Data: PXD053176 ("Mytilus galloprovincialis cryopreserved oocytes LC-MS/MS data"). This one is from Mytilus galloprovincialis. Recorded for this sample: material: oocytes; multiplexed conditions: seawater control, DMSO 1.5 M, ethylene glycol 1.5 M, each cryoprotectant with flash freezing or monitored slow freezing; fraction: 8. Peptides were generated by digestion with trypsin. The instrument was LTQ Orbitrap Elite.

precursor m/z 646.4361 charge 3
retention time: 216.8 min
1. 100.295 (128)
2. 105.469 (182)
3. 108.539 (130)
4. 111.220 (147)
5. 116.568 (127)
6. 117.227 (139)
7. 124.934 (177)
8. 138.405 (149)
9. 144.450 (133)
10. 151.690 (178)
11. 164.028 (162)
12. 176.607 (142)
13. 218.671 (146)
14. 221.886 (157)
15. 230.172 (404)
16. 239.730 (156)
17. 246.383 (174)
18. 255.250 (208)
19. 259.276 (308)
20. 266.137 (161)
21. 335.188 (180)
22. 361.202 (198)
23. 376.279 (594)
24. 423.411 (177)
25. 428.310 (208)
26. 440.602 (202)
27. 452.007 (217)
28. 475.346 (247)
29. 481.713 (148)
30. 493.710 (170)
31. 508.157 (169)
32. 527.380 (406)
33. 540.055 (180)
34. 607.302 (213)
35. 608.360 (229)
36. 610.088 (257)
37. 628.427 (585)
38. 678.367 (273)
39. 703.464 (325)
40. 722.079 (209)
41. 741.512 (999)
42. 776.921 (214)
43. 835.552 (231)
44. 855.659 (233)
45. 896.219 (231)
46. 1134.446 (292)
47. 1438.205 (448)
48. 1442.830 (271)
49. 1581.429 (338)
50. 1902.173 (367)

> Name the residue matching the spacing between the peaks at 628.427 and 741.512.
The step is 113.085; leucine or isoleucine (L/I) has residue mass 113.084 and matches it.

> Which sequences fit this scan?
[TMT6plex]-VVVTLPVALIDLVK[TMT6plex] - 99%

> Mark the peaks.
376.28 y(1)
475.35 y(2)
703.46 y(4)
428.31 b(2)
527.38 b(3)
628.43 b(4)
741.51 b(5)
230.17 cleaved tag

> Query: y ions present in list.
y1, y2 and y4.

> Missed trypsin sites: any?
No missed sites.